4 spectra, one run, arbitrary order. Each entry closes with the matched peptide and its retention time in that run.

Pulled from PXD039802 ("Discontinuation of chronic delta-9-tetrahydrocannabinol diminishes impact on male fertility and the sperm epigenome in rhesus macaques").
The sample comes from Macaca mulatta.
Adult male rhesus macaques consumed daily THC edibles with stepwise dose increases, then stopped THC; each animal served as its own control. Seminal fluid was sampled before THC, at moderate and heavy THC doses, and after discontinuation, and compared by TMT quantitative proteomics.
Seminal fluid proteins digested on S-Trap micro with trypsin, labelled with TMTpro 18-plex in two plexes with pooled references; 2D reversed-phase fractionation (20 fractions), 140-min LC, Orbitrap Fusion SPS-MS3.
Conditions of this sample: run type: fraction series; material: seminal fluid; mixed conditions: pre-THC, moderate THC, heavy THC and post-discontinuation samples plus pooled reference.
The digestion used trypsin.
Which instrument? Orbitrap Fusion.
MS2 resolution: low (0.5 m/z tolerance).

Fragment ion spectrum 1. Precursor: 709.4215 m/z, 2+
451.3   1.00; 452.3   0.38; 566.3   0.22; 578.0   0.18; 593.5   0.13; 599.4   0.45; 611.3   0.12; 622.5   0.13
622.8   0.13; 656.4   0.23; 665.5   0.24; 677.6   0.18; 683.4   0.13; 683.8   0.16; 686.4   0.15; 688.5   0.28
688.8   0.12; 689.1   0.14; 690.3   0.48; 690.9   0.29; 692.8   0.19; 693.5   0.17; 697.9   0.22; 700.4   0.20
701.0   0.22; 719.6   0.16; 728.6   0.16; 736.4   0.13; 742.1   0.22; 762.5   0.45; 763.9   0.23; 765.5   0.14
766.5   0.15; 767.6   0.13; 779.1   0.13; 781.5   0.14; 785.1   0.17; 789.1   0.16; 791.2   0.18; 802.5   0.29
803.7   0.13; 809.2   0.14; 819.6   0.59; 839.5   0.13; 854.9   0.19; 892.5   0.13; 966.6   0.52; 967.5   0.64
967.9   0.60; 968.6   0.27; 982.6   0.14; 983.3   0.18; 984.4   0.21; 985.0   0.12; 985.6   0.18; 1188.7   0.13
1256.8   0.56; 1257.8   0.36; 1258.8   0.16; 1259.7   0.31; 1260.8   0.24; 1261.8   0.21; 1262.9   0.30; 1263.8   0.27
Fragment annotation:
| m/z | ion |
|---|---|
| 451.3 | y1 |
| 566.3 | y2 |
| 599.4 | b2 |
| 656.4 | b3 |
| 665.5 | y3 |
| 700.4 | precursor-18^2+ |
| 762.5 | y4 |
| 802.5 | y5-17 |
| 819.6 | y5 |
| 966.6 | y6 |
| 967.5 | b6 |
Top hit: (tmtpro)-FFGPVDK(tmtpro)
Est. probability: 0.99
Elution time: 78.9 minutes

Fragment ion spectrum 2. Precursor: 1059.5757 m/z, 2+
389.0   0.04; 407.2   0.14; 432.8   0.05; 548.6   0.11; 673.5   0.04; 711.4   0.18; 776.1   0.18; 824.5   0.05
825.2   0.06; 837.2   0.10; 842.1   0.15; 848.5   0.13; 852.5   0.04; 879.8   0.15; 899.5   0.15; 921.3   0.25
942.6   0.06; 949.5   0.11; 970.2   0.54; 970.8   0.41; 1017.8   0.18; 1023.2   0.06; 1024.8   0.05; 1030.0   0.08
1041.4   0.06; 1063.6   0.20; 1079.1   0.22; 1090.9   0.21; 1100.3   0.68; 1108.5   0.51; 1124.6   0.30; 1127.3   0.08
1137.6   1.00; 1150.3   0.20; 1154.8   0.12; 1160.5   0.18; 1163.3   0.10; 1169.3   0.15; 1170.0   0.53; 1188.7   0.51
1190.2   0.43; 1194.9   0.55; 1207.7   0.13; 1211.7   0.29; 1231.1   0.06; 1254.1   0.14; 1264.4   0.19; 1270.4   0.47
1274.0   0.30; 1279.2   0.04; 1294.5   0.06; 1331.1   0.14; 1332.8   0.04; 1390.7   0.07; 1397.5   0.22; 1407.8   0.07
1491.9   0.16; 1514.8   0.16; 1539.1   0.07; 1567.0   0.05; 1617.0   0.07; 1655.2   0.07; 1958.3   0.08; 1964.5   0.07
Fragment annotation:
| m/z | ion |
|---|---|
| 711.4 | y3 |
| 824.5 | y4 |
| 848.5 | b5 |
| 1024.8 | y6 |
| 1207.7 | b8 |
| 1270.4 | y8 |
| 1294.5 | b9 |
| 1390.7 | b10-17 |
| 1407.8 | b10 |
Top hit: (tmtpro)-VTTNQDMLSIMEK(tmtpro)
Est. probability: 0.98
Elution time: 90.2 minutes

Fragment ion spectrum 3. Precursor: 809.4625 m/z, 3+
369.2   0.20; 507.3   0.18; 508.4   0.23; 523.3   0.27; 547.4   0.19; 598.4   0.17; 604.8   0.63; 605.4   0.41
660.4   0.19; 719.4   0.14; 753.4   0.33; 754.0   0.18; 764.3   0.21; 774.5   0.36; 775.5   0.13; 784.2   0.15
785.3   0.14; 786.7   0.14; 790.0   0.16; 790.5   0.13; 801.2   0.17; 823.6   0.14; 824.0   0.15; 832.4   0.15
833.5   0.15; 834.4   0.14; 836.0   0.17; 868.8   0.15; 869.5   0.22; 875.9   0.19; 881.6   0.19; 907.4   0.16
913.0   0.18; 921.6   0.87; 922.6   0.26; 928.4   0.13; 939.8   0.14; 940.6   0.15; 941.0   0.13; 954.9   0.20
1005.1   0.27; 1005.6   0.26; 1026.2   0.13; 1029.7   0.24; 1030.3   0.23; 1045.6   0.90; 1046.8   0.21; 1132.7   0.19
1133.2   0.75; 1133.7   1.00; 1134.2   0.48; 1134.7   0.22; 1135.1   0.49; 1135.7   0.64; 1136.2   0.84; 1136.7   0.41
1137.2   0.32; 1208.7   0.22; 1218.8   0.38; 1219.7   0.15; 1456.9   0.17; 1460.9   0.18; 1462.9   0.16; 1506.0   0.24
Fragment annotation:
| m/z | ion |
|---|---|
| 369.2 | y3 |
| 547.4 | b2 |
| 604.8 | y7^2+ |
| 660.4 | b3 or y8-18^2+ |
| 753.4 | y10^2+ |
| 774.5 | b4 |
| 775.5 | b4 iso1 |
| 921.6 | b5 |
| 922.6 | b5 iso1 |
| 940.6 | y13^2+ |
| 1005.1 | y14^2+ |
| 1029.7 | b12^2+ |
| 1045.6 | y6 |
| 1046.8 | y6 iso1 |
| 1208.7 | y7 |
| 1218.8 | b8 |
| 1219.7 | b8 iso1 |
| 1460.9 | b10-18 |
| 1506.0 | y10 |
Top hit: (tmtpro)-IEINFPAEYPFK(tmtpro)PPR
Est. probability: 0.99
Elution time: 96.6 minutes

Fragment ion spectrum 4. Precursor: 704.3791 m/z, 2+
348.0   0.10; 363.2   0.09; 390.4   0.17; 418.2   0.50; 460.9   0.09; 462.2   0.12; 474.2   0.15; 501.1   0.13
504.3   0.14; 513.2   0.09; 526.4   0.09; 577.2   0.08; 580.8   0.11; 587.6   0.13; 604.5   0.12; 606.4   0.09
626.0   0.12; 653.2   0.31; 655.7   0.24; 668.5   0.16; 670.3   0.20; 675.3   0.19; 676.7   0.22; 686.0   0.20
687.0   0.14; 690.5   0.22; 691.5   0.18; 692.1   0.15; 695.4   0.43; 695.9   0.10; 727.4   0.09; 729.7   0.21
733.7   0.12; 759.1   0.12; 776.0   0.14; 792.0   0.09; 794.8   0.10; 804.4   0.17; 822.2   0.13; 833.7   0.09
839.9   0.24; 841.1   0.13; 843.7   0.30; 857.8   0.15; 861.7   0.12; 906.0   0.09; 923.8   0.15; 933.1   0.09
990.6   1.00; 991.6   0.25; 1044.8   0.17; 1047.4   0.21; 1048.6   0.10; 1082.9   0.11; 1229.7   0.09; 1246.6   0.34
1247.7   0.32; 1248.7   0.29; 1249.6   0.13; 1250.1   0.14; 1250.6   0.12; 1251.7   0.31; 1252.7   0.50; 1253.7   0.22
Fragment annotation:
| m/z | ion |
|---|---|
| 390.4 | a1 |
| 418.2 | y3 or b1 |
| 604.5 | b2 |
| 675.3 | b3 |
| 695.4 | precursor-18^2+ |
| 804.4 | y6 |
| 861.7 | b4 |
| 990.6 | y7 or b5 |
| 1047.4 | b6 |
| 1048.6 | b6 iso1 |
Top hit: (tmtpro)-LWAWEGWR
Est. probability: 0.98
Elution time: 102.4 minutes